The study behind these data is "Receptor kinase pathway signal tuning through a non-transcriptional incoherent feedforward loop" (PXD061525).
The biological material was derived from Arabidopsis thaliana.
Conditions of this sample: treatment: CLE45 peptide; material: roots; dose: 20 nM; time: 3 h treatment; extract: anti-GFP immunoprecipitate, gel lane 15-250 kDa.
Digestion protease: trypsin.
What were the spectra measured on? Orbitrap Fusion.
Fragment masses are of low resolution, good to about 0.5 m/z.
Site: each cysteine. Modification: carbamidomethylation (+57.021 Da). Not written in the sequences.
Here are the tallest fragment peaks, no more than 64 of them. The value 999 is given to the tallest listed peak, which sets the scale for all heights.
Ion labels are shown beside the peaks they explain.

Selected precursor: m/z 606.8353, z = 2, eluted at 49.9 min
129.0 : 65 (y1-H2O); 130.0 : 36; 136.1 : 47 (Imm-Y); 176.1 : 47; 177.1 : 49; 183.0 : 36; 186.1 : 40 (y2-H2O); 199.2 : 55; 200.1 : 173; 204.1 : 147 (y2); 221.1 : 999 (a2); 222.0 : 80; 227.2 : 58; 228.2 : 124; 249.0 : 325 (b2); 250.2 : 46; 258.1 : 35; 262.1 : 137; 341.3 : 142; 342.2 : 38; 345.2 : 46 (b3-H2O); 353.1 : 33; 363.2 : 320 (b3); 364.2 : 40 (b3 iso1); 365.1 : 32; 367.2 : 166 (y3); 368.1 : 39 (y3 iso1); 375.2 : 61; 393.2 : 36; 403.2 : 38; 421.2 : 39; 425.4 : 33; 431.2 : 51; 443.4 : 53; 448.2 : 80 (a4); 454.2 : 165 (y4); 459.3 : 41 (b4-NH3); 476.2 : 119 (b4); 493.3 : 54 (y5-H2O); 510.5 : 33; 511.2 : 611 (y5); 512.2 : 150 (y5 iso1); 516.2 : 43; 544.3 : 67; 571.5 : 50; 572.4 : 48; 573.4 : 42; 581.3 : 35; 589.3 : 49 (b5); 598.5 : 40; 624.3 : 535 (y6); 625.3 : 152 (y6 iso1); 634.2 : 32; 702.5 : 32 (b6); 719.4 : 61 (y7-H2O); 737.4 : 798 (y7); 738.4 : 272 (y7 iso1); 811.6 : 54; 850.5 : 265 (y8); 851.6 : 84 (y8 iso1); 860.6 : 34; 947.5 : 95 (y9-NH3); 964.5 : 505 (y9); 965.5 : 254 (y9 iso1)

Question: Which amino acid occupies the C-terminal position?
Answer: The residue is lysine (K).

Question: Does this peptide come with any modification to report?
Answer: Nope.

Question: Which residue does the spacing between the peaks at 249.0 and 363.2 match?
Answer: Delta = 114.2; match: asparagine (N) (residue mass 114.0).

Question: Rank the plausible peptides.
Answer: TFNILIGSYGK
Confidence in the match: 99%
Other candidates: none

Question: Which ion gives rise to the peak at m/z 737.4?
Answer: m/z 737.4: y7, the last 7 residues (LIGSYGK), charge 1+.

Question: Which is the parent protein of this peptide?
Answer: Pentatricopeptide repeat-containing protein At3g06430, chloroplastic (EMB2750, Q9SQU6), residues 303 to 313.